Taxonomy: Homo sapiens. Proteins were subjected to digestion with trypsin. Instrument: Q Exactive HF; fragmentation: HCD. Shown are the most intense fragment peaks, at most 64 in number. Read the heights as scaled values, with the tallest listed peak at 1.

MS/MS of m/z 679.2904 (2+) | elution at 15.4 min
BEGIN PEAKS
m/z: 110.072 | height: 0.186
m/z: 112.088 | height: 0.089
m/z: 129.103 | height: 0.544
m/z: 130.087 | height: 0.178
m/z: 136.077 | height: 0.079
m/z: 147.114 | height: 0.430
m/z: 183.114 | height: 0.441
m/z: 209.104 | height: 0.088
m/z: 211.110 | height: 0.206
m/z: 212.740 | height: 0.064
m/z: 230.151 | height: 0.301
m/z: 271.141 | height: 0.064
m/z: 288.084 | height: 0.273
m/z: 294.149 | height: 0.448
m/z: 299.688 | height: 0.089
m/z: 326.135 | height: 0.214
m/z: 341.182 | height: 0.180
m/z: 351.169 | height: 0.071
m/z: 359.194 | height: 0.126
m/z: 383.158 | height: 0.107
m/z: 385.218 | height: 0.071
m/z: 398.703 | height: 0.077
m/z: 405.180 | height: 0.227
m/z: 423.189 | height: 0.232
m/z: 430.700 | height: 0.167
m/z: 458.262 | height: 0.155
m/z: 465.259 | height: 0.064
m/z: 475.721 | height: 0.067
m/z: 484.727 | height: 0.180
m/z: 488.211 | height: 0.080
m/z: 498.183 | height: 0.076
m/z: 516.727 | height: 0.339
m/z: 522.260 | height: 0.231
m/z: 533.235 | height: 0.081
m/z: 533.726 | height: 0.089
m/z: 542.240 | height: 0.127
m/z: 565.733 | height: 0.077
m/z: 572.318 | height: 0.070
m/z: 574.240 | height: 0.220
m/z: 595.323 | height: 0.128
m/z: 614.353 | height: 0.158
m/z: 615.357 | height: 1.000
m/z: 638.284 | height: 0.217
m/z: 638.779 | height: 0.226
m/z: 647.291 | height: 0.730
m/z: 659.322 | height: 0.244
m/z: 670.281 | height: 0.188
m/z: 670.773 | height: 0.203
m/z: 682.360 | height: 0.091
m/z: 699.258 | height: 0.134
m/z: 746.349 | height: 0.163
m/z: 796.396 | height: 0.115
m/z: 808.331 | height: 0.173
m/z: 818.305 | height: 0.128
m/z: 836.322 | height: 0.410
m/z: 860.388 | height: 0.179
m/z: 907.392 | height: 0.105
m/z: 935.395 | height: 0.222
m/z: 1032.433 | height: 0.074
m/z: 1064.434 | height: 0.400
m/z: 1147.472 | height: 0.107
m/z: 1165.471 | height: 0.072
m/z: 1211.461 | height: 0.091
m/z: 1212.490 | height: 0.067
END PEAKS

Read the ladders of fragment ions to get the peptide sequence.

The precursor appears at m/z 679.2904 with charge 2+; its neutral mass is 1356.566 Da.

The y-ion series, read from the C-terminus, with a start of 19.018 (water plus a proton):
y1 147.114: +128.096 = K
y2 294.149: +147.035 = M(+15.99)
y3 423.189: +129.040 = E
y4 522.260: +99.071 = V
y5 659.322: +137.062 = H
y6 746.349: +87.027 = S
y7 860.388: +114.039 = N
y9 1032.433: +172.045 = a gap, perhaps D + G
y10 1147.472: +115.039 = D
From the final y ion to the whole peptide (MH+): 210.10 = an unread stretch

b series, read from the N-terminus, starting from a proton (1.007):
b? 211.110: +210.103 = an unread stretch
b? 326.135: +115.025 = D
b? 383.158: +57.023 = G
b? 498.183: +115.025 = D
b? 699.258: +201.075 = a gap, perhaps N + S
b? 836.322: +137.064 = H
b? 935.395: +99.073 = V
b? 1064.434: +129.039 = E
b? 1211.461: +147.027 = M(+15.99)
Between the last b ion and the whole peptide (MH+ - H2O): 128.10 = K

Together the steps give [210.103 Da]DGDNSHVEM[+15.9949]K, with each open stretch written as its mass.

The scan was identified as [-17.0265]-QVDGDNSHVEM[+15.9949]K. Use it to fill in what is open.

210.103 Da is [-17.0265]-QV, whose residues add up to 210.100.
Peptide mass: 1356.562 Da (calculated).

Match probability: 99%
Ions assigned:
| m/z | ion |
|---|---|
| 147.11 | y1 |
| 294.15 | y2 |
| 423.19 | y3 |
| 522.26 | y4 |
| 659.32 | y5 |
| 746.35 | y6 |
| 860.39 | y7 |
| 430.70 | y7^2 |
| 488.21 | y8^2 |
| 1032.43 | y9 |
| 516.73 | y9^2 |
| 1147.47 | y10 |
| 574.24 | y10^2 |
| 211.11 | b2 |
| 326.14 | b3 |
| 383.16 | b4 |
| 498.18 | b5 |
| 699.26 | b7 |
| 836.32 | b8 |
| 935.40 | b9 |
| 1064.43 | b10 |
| 1211.46 | b11 |
| 129.10 | y1-H2O |
| 130.09 | y1-NH3 |
| 230.15 | y2-CH4SO |
| 359.19 | y3-CH4SO |
| 405.18 | y3-H2O |
| 458.26 | y4-CH4SO |
| 595.32 | y5-CH4SO |
| 796.40 | y7-CH4SO |
| 398.70 | y7-CH4SO^2 |
| 484.73 | y9-CH4SO^2 |
| 542.24 | y10-CH4SO^2 |
| 565.73 | y10-NH3^2 |
| 818.31 | b8-H2O |
| 183.11 | a2 |
| 907.39 | a9 |
| 647.29 | precursor-CH4SO^2 |
| 670.28 | precursor-H2O^2 |
| 670.77 | precursor-NH3^2 |
| 288.08 | internal-DGD |
| 110.07 | H immonium |